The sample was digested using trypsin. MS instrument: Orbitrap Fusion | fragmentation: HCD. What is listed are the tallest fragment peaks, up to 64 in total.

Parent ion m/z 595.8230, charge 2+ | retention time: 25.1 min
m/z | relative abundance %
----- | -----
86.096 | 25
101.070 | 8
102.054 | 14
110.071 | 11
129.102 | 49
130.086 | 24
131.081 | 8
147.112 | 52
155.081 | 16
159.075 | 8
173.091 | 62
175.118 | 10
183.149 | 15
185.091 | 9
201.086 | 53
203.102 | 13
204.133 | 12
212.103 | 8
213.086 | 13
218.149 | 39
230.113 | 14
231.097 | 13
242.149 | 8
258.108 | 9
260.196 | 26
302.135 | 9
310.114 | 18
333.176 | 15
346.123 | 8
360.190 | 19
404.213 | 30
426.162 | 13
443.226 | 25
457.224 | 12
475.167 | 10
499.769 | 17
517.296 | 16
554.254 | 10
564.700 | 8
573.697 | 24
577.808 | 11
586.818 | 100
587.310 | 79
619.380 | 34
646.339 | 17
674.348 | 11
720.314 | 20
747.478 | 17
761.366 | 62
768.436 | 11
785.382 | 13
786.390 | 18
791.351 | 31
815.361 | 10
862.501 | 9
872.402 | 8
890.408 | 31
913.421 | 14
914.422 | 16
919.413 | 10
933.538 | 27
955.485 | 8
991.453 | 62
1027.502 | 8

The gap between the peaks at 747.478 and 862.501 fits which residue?
Peak-to-peak difference 115.023; matches aspartate (D), residue mass 115.027.

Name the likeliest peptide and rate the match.
QEADKPYVIK
Estimated probability: 99%

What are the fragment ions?
m/z 86.096: Imm-L/I
m/z 101.070: a1
m/z 102.054: Imm-E
m/z 129.102: y1-H2O
m/z 130.086: y1-NH3
m/z 147.112: y1
m/z 230.113: a2
m/z 258.108: b2
m/z 260.196: y2
m/z 360.190: internal PYV
m/z 426.162: b4-H2O
m/z 457.224: b8-H2O(2+)
m/z 554.254: b5-H2O
m/z 586.818: p-H2O(2+)
m/z 587.310: p-NH3(2+)
m/z 619.380: y5
m/z 747.478: y6
m/z 815.361: b7-NH3
m/z 862.501: y7
m/z 914.422: b8-NH3
m/z 933.538: y8
m/z 1027.502: b9-NH3

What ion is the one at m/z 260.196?
m/z 260.196 represents y2, namely the last 2 residues (IK), charge 1+.

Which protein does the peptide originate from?
Carotenoid 9,10(9',10')-cleavage dioxygenase 1 (CCD1, O65572), residues 187 to 196; it is shared, with other genes numbering 2.